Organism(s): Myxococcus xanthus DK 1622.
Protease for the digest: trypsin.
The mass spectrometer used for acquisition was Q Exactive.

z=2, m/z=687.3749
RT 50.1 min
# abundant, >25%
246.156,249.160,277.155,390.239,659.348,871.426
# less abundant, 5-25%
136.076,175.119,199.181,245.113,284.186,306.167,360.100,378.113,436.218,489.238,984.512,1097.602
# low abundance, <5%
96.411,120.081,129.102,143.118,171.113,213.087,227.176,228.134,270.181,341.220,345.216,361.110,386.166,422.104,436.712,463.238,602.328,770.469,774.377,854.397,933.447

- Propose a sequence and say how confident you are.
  {"IYLLPDGLGADAR": "secure"}

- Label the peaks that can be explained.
  - y_1, 175.119
- y_2, 246.156
- y_5, 489.238
- y_6, 602.328
- y_7, 659.348
- y_8, 774.377
- y_9, 871.426
- y_9²⁺, 436.218
- y_10, 984.512
- y_11, 1097.602
- b_2, 277.155
- b_3, 390.239
- y_9-NH3, 854.397
- a_2, 249.160
- internal GL-CO, 143.118
- internal GL, 171.113
- internal LL-CO, 199.181
- internal PD, 213.087
- internal LL, 227.176
- internal GLG, 228.134
- Imm-Y, 136.076

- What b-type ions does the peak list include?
  b2 and b3.

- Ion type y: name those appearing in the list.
  y1, y2, y5, y6, y7, y8, y9, y10 and y11.

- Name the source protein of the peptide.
  MYXO-CTERM domain-containing protein (MXAN_5453, Q1D177), residues 154 to 166.